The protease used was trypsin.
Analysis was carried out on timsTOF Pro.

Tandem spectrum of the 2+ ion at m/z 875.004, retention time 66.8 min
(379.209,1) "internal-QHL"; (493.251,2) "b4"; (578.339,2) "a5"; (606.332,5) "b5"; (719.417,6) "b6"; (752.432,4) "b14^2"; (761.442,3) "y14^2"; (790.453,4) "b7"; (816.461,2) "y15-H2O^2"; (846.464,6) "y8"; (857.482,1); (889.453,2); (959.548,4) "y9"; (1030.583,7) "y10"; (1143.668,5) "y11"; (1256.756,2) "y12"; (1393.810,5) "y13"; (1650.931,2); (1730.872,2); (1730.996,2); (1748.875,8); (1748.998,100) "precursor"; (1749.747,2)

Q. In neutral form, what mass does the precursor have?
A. The calculation (m/z − 1.00728) × 2 returns 1747.993 Da.

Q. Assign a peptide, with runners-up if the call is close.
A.
#1 VQQHLLALSSELAIAR	99%